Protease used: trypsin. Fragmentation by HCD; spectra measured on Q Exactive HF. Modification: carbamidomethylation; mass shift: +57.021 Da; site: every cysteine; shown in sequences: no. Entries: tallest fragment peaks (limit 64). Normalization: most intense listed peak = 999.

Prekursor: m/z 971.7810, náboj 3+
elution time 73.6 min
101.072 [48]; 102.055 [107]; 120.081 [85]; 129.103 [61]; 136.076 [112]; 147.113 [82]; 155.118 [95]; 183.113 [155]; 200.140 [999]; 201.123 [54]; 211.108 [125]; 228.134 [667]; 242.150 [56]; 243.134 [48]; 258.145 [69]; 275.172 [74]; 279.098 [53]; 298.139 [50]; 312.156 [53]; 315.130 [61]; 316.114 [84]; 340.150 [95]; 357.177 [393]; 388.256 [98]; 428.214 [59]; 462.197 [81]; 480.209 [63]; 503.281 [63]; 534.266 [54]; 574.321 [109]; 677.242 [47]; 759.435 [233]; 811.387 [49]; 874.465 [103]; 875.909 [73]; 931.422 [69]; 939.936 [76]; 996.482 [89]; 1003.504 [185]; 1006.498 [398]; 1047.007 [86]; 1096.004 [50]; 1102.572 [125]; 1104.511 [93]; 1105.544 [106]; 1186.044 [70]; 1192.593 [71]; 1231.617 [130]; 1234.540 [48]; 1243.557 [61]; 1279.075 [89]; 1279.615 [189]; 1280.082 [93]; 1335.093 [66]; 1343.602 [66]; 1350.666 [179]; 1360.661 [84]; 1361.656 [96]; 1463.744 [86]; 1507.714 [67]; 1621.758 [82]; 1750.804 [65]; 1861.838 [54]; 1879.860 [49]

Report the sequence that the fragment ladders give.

The neutral mass is 2912.321 Da for the 3+ precursor at m/z 971.7810.

The y series goes from the C-terminus, and its starting value is water plus a proton (19.018):
y1 147.113: +128.095 = K
y2 275.172: +128.059 = Q
y3 388.256: +113.084 = L/I
y4 503.281: +115.025 = D
y5 574.321: +71.040 = A
y7 759.435: +185.114 = a gap, perhaps G + K
y8 874.465: +115.030 = D
y9 1003.504: +129.039 = E
y10 1102.572: +99.068 = V
y11 1231.617: +129.045 = E
y12 1360.661: +129.044 = E
y13 1507.714: +147.053 = F
y14 1621.758: +114.044 = N
y15 1750.804: +129.046 = E
What remains between the final y ion and the whole peptide (MH+)? 1162.52 = unidentified residues

b fragments, read from the N-terminus, starting with one proton (1.007):
b2 228.134: +227.127 = a gap, perhaps A + R, or L/I + N, or Q + V
b3 357.177: +129.043 = E
b4 428.214: +71.037 = A

Given the precursor mass, the b ion at 428.214 and the y ion at 1750.804 break bonds that are 735.32 apart: unidentified residues

The steps fix <gap 227.127>EA<gap 735.32>ENFEEVED<gap 185.114>ADLQK, where a mass stands for residues that they leave open. L stands for leucine or isoleucine, which have the same mass.

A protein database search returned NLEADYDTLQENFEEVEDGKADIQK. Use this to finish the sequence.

- NL: calculated 227.127, observed 227.127
- DYDTLQ: calculated 735.308, observed 735.32
- GK: calculated 185.116, observed 185.114
The whole peptide comes to 2912.320 Da, against 2912.321 measured.

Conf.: 0.99
Fragment annotation:
- 101.072: immonium Q
- 102.055: immonium E
- 120.081: immonium F
- 129.103: y(1)-H2O
- 136.076: immonium Y
- 147.113: y(1)
- 200.140: a(2)
- 211.108: b(2)-NH3
- 228.134: b(2)
- 242.150: internal LQ
- 243.134: internal LE
- 258.145: y(2)-NH3
- 275.172: y(2)
- 279.098: internal DY
- 316.114: internal EAD
- 340.150: b(3)-NH3
- 357.177: b(3)
- 388.256: y(3)
- 428.214: b(4)
- 503.281: y(4)
- 574.321: y(5)
- 759.435: y(7)
- 811.387: y(14)++
- 874.465: y(8)
- 875.909: y(15)++
- 931.422: y(16)-NH3++
- 939.936: y(16)++
- 996.482: y(17)++
- 1003.504: y(9)
- 1047.007: y(18)++
- 1096.004: y(19)-NH3++
- 1102.572: y(10)
- 1104.511: y(19)++
- 1186.044: y(20)++
- 1231.617: y(11)
- 1243.557: y(21)++
- 1279.075: y(22)++
- 1335.093: y(23)-NH3++
- 1343.602: y(23)++
- 1360.661: y(12)
- 1361.656: y(12) M+1
- 1507.714: y(13)
- 1621.758: y(14)
- 1750.804: y(15)
- 1861.838: y(16)-NH3